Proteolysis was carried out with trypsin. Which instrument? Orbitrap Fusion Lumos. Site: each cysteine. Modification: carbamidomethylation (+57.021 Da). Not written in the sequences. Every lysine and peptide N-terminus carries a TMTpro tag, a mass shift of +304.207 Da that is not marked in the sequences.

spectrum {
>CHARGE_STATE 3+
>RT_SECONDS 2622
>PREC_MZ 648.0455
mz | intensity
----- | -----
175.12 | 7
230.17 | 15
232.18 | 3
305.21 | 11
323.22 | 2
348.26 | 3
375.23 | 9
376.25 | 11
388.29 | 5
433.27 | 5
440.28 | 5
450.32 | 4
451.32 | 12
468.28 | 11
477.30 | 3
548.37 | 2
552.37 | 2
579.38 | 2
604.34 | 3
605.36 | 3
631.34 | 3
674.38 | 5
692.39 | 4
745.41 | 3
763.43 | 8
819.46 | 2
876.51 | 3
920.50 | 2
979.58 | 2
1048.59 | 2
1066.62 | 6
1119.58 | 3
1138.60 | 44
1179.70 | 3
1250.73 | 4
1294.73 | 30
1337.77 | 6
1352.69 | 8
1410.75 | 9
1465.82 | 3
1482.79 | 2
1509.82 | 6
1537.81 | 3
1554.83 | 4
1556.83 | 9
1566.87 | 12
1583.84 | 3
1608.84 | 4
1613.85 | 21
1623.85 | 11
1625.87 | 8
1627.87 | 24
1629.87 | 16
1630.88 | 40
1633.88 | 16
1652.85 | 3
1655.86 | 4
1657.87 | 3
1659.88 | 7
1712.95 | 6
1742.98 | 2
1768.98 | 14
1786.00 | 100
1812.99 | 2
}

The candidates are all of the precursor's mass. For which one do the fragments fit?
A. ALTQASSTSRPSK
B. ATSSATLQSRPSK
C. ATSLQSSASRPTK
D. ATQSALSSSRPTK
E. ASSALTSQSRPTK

Choice D, ATQSALSSSRPTK. b and y ions matched: 6 for A, 5 for B, 6 for C, 15 for D and 4 for E.

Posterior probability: 99%
Assignments: 305.21 (intact tag) | 348.26 (a1) | 376.25 (b1) | 451.32 (y1) | 477.30 (b2) | 552.37 (y2) | 605.36 (b3) | 674.38 (b4-H2O) | 692.39 (b4) | 745.41 (b5-H2O) | 763.43 (b5) | 876.51 (b6) | 979.58 (y6) | 1066.62 (y7) | 1179.70 (y8) | 1250.73 (y9) | 1337.77 (y10) | 1465.82 (y11) | 1566.87 (y12)